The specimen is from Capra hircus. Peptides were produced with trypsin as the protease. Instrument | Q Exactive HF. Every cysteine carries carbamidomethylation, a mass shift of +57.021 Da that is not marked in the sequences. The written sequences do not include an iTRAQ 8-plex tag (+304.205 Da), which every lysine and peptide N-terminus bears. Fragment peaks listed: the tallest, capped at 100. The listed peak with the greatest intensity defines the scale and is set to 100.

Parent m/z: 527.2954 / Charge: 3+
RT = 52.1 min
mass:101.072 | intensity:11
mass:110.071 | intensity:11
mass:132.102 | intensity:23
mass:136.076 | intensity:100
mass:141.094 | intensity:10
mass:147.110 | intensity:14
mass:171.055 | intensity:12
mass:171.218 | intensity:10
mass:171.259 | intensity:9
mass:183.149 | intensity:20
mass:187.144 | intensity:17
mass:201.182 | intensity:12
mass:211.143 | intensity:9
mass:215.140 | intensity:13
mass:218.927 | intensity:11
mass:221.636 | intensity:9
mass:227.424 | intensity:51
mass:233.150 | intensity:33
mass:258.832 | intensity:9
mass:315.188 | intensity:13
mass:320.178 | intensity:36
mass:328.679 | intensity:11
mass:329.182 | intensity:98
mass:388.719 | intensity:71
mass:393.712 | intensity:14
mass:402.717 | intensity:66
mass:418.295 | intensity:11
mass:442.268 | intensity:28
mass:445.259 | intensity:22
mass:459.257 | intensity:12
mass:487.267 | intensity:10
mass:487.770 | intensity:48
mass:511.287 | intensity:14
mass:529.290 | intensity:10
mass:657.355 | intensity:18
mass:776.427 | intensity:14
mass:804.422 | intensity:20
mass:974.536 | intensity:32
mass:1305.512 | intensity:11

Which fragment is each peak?
132.102 y1, 233.150 y2, 442.268 b1, 221.636 b1 2+, 529.290 b2, 657.355 b3, 329.182 b3 2+, 804.422 b4, 402.717 b4 2+, 459.257 b5 2+, 974.536 b6, 487.770 b6 2+, 215.140 y2-H2O, 511.287 b2-H2O, 320.178 b3-H2O 2+, 393.712 b4-H2O 2+, 776.427 a4, 183.149 int PI-CO, 211.143 int PI, 101.072 immonium Q, 110.071 immonium H, 136.076 immonium Y

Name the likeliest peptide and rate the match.
HSQFIGYPITL (confident)

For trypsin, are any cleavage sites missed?
No missed cleavages.

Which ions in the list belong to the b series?
b1, b2, b3, b4, b5 and b6.

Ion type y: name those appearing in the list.
y1 and y2.